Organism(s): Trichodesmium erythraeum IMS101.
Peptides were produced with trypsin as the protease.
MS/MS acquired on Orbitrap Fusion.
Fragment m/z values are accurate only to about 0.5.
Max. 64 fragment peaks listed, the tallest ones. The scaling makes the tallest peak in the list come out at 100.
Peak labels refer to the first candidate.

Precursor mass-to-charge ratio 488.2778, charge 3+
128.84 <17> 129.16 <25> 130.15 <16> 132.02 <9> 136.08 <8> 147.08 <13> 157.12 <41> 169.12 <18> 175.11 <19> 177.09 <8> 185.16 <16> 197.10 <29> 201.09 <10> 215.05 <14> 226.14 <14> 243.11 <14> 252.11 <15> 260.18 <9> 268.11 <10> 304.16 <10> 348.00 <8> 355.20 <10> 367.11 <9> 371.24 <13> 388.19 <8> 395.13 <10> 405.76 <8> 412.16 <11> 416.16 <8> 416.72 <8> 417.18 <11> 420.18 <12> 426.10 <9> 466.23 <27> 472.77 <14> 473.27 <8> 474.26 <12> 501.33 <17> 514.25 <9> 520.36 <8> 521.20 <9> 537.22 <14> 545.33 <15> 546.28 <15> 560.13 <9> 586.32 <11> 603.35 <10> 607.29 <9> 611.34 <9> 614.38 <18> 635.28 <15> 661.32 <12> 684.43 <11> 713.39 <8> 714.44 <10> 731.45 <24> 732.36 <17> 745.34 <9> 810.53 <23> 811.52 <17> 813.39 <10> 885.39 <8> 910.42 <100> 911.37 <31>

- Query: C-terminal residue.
  K = lysine.

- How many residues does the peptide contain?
  A total of 12 residues.

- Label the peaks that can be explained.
  147.08 is y1, 243.11 is y2-NH3, 260.18 is y2, 371.24 is y3-NH3, 388.19 is y3, 405.76 is y7^2, 474.26 is y8^2, 501.33 is y4, 611.34 is y10^2, 614.38 is y5, 635.28 is b5-H2O, 713.39 is y6, 810.53 is y7

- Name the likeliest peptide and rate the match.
  QLC[+57.0215]NHPVLLQIK
Match confidence: very strong, 99%

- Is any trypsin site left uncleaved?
  No missed cleavages.

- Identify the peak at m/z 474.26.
  The peak at m/z 474.26 comes from y8^2, that is, the last 8 residues (HPVLLQIK), charge 2+.

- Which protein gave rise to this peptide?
  Protein splicing site (Tery_1543, Q115K1), residues 1325 to 1336.

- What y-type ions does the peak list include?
  y1, y2, y3, y4, y5, y6, y7, y8 and y10.